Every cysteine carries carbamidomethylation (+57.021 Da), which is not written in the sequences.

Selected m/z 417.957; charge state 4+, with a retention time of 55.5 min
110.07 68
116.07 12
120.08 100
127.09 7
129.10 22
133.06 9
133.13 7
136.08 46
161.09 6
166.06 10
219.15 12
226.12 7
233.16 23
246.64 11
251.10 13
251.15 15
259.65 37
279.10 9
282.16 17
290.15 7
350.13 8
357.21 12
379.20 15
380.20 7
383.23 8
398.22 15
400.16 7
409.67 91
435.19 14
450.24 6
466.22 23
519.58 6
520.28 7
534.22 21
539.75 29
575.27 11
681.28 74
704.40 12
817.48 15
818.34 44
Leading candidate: LKDYAFIHFDERD
Confidence: 99%
Modified residues: none
Explained intensity: 69%
Protein: Heterogeneous nuclear ribonucleoprotein Q (SYNCRIP, O60506)
Taxon: Homo sapiens
Measured neutral mass: 1667.799 Da
Order taken from the database: L1-D3, D10-E11, R12-D13
Annotation: 120.08 (Imm-F), 409.67 (y6++), 681.28 (y5+), 110.07 (Imm-H), 136.08 (Imm-Y), 818.34 (y6+), 539.75 (y8++), 466.22 (y7++), 534.22 (y4+), 398.22 (int FIH), 251.15 (int IH), 251.10 (int DY-CO), 357.21 (b3+), 575.27 (y9++), 279.10 (int DY), 350.13 (int DYA), 520.28 (b4+), 290.15 (y2+), 400.16 (int HFD)

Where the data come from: The material is from Homo sapiens. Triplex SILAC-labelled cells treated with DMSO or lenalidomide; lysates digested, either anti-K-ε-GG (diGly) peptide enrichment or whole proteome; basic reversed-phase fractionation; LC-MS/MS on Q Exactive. The sample: extract: whole proteome; method: triplex SILAC (light/medium/heavy), basic reversed-phase fractionation, Q Exactive; silac mix: light DMSO, medium lenalidomide 1 uM, heavy lenalidomide 10 uM; fraction: 08. Frag. method: HCD.